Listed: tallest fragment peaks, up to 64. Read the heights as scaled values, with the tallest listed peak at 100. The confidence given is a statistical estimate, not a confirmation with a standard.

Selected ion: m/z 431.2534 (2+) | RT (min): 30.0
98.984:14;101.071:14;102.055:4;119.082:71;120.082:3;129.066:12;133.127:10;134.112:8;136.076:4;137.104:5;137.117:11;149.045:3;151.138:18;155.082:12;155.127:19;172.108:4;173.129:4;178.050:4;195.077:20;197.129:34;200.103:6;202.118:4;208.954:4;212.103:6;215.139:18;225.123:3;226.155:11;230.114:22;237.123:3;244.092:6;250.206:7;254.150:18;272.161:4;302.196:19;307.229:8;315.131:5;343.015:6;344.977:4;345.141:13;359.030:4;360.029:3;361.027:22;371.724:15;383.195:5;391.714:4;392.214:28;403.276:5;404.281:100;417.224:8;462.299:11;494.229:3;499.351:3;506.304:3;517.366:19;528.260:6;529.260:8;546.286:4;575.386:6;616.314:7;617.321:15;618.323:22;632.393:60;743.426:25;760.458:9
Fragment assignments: y1 +K(+4) at 151.138; y2 +V at 250.206; y3 +G at 307.229; y4 +P at 404.281; y5 +L at 517.366; y6 +D at 632.393; y7 +Q at 760.458; b2 +TQ at 230.114; b3 +D at 345.141; y1-H2O at 133.127; y1-NH3 at 134.112; y7-NH3 at 743.426; y7-H2O(2+) at 371.724; b2-H2O at 212.103; a2 at 202.118; int PGV at 254.150; int DLPG at 383.195; imm. Q at 101.071
Possible sequences:
1. TQDLPGVK(+4) | 99%
Mods: a SILAC label on K8
Theoretical neutral mass: 860.4905 Da
Explained intensity: 43%
Cleavages seen: 7 of 7
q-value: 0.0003
From protein: Small ribosomal subunit protein uS12m (MRPS12, O15235)
Location: 115-122
Taxon: Homo sapiens
Precursor neutral mass: 860.492 Da

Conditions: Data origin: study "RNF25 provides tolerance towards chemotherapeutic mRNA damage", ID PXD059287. The sample derives from Homo sapiens. The peptides result from digestion with trypsin. Fragment spectra were generated by HCD and measured on Q Exactive Plus.